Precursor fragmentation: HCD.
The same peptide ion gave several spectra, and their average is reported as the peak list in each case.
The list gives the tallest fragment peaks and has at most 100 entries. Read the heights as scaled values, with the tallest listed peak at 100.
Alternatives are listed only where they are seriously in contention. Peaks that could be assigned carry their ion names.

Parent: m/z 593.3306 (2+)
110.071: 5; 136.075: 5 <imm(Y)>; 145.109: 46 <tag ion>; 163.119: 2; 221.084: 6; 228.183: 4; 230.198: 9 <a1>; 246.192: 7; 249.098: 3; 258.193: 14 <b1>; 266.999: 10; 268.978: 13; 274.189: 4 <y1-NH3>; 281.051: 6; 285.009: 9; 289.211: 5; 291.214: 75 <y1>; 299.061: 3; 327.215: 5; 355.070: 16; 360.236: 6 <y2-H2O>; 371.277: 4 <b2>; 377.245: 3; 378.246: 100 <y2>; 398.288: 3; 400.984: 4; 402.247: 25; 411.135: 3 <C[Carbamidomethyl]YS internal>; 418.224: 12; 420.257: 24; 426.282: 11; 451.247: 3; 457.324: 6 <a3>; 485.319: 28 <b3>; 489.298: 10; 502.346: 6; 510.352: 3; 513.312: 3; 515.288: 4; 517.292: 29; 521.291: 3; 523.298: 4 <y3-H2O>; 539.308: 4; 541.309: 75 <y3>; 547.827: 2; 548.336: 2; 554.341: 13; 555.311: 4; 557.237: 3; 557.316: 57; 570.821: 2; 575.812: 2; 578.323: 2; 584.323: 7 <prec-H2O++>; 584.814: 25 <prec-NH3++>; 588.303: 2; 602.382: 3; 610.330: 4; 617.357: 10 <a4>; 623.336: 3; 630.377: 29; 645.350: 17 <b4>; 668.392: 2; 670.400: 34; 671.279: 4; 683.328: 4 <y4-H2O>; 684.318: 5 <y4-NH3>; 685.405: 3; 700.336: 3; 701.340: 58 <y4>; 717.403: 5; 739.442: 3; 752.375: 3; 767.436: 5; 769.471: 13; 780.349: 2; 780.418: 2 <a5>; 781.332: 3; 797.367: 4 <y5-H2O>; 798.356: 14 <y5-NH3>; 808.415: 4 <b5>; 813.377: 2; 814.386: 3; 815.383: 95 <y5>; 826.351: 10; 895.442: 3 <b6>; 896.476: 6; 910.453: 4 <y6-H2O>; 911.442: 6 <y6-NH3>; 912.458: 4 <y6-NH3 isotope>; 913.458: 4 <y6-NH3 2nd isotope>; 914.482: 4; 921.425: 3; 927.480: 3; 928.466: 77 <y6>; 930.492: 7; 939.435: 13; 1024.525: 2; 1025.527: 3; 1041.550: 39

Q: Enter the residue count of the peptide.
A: 7 residues long.

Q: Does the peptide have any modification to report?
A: Yes. Modification entry: an iTRAQ 4-plex tag on the N-terminus, carbamidomethylation on C4 and an iTRAQ 4-plex tag on K7.

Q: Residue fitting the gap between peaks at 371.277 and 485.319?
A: Observed 114.042, residue mass 114.043, matched to asparagine (N).

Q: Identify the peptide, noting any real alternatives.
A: [iTRAQ4plex]-IINC[Carbamidomethyl]YSK[iTRAQ4plex]
Match confidence: confident
Competing matches: none found

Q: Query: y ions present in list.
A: y1, y2, y3, y4, y5 and y6.

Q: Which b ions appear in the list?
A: b1, b2, b3, b4, b5 and b6.

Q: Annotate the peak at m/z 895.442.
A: Identity of m/z 895.442: b6 - the first 6 residues (IINCYS), charge 1+.